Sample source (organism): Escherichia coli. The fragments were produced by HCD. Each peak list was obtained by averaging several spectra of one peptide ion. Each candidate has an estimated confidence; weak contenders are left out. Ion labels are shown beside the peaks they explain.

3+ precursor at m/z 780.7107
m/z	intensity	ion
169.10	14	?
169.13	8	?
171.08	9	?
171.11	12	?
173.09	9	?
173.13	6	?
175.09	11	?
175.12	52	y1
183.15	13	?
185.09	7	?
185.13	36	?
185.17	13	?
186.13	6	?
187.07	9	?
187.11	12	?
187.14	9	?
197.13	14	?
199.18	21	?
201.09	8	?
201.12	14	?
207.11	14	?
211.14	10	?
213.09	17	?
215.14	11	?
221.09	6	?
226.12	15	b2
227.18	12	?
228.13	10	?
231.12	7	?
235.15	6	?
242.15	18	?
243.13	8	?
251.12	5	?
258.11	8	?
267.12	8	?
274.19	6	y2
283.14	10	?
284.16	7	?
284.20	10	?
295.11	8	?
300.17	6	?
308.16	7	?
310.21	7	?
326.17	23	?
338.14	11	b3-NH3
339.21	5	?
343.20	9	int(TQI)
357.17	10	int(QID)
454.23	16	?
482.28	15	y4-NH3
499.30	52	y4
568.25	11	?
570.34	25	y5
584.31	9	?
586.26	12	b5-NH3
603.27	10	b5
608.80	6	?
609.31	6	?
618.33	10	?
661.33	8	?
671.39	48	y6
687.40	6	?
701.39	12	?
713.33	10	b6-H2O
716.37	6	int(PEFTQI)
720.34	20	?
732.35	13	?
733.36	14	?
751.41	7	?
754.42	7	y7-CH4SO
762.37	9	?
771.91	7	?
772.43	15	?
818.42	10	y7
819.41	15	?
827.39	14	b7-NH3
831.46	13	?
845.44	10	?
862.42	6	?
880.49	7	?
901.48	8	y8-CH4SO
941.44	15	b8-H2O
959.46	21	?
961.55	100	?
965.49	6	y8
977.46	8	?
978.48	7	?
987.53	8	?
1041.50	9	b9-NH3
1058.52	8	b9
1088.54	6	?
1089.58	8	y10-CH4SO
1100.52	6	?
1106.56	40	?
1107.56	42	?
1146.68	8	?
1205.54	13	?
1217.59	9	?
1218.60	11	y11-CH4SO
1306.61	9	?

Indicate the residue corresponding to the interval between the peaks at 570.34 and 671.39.
The distance between the peaks is 101.05, which fits the residue mass of threonine (T), 101.05.

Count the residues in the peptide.
A total of 20 residues.

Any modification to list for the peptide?
Yes, this peptide carries oxidation on M14.

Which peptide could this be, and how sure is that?
QPEFTQIDVETSFM[+15.9949]TAPQVR (confidence 99%)

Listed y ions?
y1, y2, y4, y5, y6, y7 and y8.

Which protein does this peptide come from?
Aspartate--tRNA ligase (aspS, P21889), residues 226 to 245.